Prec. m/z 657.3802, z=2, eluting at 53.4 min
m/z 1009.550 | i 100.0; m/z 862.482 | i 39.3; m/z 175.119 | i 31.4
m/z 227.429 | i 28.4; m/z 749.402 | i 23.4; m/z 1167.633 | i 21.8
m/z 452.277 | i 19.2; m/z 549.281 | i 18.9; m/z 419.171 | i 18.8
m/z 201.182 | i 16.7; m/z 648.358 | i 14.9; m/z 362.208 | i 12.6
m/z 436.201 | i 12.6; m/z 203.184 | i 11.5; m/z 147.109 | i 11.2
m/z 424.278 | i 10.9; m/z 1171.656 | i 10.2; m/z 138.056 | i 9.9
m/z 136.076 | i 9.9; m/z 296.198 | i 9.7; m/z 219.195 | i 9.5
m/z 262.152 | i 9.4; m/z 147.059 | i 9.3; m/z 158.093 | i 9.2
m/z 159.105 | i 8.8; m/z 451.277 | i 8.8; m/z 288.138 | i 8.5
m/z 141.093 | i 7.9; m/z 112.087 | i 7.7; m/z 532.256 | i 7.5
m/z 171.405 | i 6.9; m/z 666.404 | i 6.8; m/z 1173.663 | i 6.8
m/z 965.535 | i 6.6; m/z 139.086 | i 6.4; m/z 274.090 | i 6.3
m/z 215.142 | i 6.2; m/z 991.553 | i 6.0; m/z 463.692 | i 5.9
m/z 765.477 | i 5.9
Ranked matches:
  (itraq8)-FLTVLC(pam)SR	highly likely, 90%
Modified residues: an iTRAQ 8-plex tag on the N-terminus and propionamide on C6
Calculated monoisotopic mass: 1312.7480 Da
Precursor mass error: -1.6 ppm
Intensity explained: 41%
Bonds covered: 7 of 7
Order taken from the database: none
What each peak is: 175.119 -> y1, 262.152 -> y2, 436.201 -> y3, 549.281 -> y4, 648.358 -> y5, 749.402 -> y6, 862.482 -> y7, 452.277 -> b1, 666.404 -> b3, 765.477 -> b4, 158.093 -> y1-17, 419.171 -> y3-17, 532.256 -> y4-17, 424.278 -> a1, 112.087 -> imm. R-17

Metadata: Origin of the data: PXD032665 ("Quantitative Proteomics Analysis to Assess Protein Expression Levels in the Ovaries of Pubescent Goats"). The sample material stems from Capra hircus. The sample: strain: Anhui white goat; material: ovary; itraq mix: prepubertal and pubertal ovaries. Digestion of the proteins employed trypsin. Note that the instrument was Q Exactive HF.